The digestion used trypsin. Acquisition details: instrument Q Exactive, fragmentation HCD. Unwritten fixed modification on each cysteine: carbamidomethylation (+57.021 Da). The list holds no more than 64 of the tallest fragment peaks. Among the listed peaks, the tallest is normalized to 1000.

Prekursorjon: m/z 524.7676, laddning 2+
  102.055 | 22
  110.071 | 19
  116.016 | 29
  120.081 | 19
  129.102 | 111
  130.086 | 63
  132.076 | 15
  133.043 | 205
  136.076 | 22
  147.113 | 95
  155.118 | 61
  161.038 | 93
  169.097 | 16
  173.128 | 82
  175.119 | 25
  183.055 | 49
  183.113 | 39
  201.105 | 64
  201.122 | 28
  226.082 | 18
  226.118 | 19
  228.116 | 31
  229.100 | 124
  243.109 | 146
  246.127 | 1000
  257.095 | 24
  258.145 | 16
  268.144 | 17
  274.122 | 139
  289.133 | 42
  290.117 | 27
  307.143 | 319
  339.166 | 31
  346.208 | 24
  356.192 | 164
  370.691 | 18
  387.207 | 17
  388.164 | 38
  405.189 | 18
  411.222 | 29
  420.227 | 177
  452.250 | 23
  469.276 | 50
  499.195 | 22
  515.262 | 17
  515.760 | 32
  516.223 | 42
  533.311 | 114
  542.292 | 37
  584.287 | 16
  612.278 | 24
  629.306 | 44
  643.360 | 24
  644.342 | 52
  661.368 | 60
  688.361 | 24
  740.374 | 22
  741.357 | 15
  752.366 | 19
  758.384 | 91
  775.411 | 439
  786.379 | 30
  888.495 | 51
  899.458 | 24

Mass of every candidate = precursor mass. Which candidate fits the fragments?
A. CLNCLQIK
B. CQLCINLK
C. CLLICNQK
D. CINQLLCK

Answer D: CINQLLCK. In terms of matched b and y ions, the counts are 6 for A, 2 for B, 5 for C and 11 for D.

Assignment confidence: confident, 99%
Explained peaks:
129.102	y1-H2O
130.086	y1-NH3
133.043	a1
147.113	y1
243.109	internal-NQ
246.127	a2
274.122	b2
289.133	y2-H2O
290.117	y2-NH3
307.143	y2
356.192	internal-INQ
387.207	internal-LLC
388.164	b3
420.227	y3
469.276	internal-INQL
499.195	b4-NH3
515.262	internal-QLLC
515.760	p-H2O^2
516.223	b4
533.311	y4
612.278	b5-NH3
629.306	b5
644.342	y5-NH3
661.368	y5
758.384	y6-NH3
775.411	y6
888.495	y7